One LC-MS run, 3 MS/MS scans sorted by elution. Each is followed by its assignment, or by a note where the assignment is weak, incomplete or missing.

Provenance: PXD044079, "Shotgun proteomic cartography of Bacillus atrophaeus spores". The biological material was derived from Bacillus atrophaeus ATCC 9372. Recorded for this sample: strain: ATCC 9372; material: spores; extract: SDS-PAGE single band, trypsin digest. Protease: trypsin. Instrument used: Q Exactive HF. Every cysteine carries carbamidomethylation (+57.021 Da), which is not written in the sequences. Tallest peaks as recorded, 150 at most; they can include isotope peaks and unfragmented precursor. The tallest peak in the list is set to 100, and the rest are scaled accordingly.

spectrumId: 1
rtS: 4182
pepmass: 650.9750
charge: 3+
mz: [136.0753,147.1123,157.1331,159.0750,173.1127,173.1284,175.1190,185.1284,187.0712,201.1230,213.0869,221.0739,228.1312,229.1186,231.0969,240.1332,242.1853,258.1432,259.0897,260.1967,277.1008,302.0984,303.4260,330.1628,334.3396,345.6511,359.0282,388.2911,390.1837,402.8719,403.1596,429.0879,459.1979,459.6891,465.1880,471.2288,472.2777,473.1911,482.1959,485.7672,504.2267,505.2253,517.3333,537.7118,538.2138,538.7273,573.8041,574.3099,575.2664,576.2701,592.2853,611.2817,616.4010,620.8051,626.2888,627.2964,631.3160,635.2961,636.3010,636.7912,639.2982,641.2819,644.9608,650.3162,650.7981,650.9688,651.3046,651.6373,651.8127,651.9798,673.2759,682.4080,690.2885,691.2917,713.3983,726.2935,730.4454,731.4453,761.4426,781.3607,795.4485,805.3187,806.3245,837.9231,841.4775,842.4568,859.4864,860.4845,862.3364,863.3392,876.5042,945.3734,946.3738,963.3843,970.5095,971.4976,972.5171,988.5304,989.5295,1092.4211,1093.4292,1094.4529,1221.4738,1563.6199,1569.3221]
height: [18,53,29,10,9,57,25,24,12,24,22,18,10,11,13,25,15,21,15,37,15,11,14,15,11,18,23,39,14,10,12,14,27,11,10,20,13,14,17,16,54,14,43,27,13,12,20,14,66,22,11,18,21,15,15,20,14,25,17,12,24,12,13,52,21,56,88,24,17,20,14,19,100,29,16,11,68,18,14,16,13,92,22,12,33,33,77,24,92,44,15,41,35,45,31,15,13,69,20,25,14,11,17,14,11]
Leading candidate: not identified

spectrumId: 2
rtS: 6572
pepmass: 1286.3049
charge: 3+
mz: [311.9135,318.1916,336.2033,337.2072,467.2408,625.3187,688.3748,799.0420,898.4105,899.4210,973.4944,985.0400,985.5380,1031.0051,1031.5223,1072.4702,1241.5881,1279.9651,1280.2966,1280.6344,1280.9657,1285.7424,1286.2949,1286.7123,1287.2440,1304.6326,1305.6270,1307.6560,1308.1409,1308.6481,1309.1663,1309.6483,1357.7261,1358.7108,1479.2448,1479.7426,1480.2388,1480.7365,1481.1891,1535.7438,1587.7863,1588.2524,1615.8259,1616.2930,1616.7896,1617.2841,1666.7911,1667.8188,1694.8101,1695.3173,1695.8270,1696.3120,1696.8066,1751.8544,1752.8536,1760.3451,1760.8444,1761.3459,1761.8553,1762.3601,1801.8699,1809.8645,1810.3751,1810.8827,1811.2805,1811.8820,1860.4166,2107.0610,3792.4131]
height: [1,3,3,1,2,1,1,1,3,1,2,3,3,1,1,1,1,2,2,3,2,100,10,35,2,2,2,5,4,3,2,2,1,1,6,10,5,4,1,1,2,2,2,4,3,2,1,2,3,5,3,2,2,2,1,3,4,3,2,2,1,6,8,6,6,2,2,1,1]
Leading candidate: HVVMGTGSEPFVPVELDDELRKDTIYSPEYLYR with an M+2 precursor
Probability correct: 90%
Chemical formula: C174H264N42O55S; Calculated monoisotopic mass: 3853.8873 Da; Order not fixed by the main ion series: H1-V2, G5-T6, G7-E9, P10-V12, P13-D17, E19-D23, T24-R33
Interpreted peaks: 318.1916 b3-H2O, 336.2033 b3, 337.2072 b3 isotope, 467.2408 b4, 625.3187 b6, 898.4105 b9, 899.4210 b9 isotope, 973.4944 y15++, 1031.0051 y16++, 1241.5881 b12, 1279.9651 prec-NH3+++, 1280.2966 prec-NH3+++ isotope, 1280.6344 prec-NH3+++ 2nd isotope, 1280.9657 prec-NH3+++ 3rd isotope, 1304.6326 y10, 1305.6270 y10 isotope, 1307.6560 y21++, 1479.2448 y24++, 1479.7426 y24++ isotope, 1480.2388 y24++ 2nd isotope, 1480.7365 y24++ 3rd isotope, 1615.8259 y27++, 1694.8101 y29++, 1695.3173 y29++ isotope, 1695.8270 y29++ 2nd isotope, 1751.8544 y30-NH3++, 1760.3451 y30++, 1760.8444 y30++ isotope, 1761.3459 y30++ 2nd isotope, 1761.8553 y30++ 3rd isotope, 1809.8645 y31++, 1810.3751 y31++ isotope, 1810.8827 y31++ 2nd isotope

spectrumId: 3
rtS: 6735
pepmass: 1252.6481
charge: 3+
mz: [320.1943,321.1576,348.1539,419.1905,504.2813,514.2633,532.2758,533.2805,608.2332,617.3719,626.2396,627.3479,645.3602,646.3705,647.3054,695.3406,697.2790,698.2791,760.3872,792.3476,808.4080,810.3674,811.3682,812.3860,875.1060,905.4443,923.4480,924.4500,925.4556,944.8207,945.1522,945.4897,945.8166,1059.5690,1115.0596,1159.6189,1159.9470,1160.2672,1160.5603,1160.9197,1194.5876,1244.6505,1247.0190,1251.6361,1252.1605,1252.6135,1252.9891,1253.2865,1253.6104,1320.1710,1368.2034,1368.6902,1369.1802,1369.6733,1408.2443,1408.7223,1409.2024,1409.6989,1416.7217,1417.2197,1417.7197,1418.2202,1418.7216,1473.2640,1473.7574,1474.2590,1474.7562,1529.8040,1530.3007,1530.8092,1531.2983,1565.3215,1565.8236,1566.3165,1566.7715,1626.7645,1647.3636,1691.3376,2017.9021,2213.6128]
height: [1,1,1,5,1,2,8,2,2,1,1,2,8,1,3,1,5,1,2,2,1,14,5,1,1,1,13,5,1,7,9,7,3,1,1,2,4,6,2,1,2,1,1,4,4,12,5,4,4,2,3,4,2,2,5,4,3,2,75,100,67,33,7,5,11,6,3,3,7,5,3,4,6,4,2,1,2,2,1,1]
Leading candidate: YDPSYALIPPHLTLRPPFESSEQEASQVVSQLR with an M+1 precursor
Probability correct: 90%
Chemical formula: C169H260N44O53; Calculated monoisotopic mass: 3753.9002 Da; Order not fixed by the main ion series: Y1-Y5, P10-L12, T13-E22, E24-R33
Interpreted peaks: 348.1539 a3, 419.1905 internal PSYA, 532.2758 internal PSYAL, 533.2805 internal PSYAL isotope, 608.2332 b5-H2O, 626.2396 b5, 645.3602 internal PSYALI, 697.2790 b6, 698.2791 b6 isotope, 792.3476 b7-H2O, 810.3674 b7, 811.3682 b7 isotope, 905.4443 b8-H2O, 923.4480 b8, 924.4500 b8 isotope, 925.4556 b8 2nd isotope, 1194.5876 y21++, 1244.6505 y11, 1320.1710 b23++, 1368.2034 y24++, 1416.7217 y25++, 1417.2197 y25++ isotope, 1417.7197 y25++ 2nd isotope, 1418.2202 y25++ 3rd isotope, 1473.2640 y26++, 1473.7574 y26++ isotope, 1474.2590 y26++ 2nd isotope, 1474.7562 y26++ 3rd isotope, 1529.8040 y27++, 1530.3007 y27++ isotope, 1530.8092 y27++ 2nd isotope, 1531.2983 y27++ 3rd isotope, 1565.3215 y28++, 1565.8236 y28++ isotope, 1566.3165 y28++ 2nd isotope